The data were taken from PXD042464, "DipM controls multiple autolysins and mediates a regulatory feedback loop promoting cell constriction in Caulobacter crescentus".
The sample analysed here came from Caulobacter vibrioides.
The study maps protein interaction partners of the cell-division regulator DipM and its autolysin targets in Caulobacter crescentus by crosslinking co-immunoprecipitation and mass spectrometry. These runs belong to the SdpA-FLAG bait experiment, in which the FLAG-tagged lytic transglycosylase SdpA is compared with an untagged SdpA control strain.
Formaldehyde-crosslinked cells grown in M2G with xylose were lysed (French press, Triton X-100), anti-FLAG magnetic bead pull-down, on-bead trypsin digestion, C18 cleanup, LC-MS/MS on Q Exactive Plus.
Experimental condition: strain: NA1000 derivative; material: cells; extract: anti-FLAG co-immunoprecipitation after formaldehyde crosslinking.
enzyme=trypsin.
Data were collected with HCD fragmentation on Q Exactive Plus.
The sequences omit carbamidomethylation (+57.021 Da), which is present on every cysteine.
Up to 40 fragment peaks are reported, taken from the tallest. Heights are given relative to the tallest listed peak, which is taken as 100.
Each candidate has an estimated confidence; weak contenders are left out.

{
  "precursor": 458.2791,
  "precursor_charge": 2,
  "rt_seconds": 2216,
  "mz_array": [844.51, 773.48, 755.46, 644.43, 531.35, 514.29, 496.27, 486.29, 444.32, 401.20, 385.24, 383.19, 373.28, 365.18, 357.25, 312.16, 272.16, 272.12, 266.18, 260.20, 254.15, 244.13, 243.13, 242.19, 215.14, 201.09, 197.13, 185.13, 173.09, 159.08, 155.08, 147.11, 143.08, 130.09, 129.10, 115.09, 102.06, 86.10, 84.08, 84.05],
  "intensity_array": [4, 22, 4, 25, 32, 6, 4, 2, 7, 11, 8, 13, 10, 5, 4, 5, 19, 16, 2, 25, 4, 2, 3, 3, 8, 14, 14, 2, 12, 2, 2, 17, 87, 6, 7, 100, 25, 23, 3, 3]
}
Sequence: AAEISAILK, 99%
Mods: none
Calculated monoisotopic mass: 914.5437 Da
Mass error: -0.0 ppm
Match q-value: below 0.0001
From protein: ATP synthase subunit alpha (atpA, B8H5I2)
Species: Caulobacter vibrioides
Neutral mass: 914.544 Da
Stretches of unproven order: none
Fragment matches: 115.09 is a2; 143.08 is b2; 531.35 is y5; 260.20 is y2; 102.06 is Imm-E; 644.43 is y6; 86.10 is Imm-L/I; 773.48 is y7; 272.16 is internal-ISA; 147.11 is y1; 272.12 is b3; 201.09 is internal-AE; 173.09 is internal-AE-CO; 401.20 is internal-AEIS; 373.28 is y3; 385.24 is internal-ISAI; 215.14 is internal-EI-CO; 129.10 is y1-H2O; 444.32 is y4; 130.09 is y1-NH3; 755.46 is y7-H2O; 254.15 is internal-ISA-H2O; 844.51 is y8; 242.19 is y2-H2O; 84.05 is Imm-E-H2O; 243.13 is internal-EI; 84.08 is Imm-K-NH3; 244.13 is a3; 159.08 is internal-SA; 185.13 is internal-AI; 266.18 is y5(2+)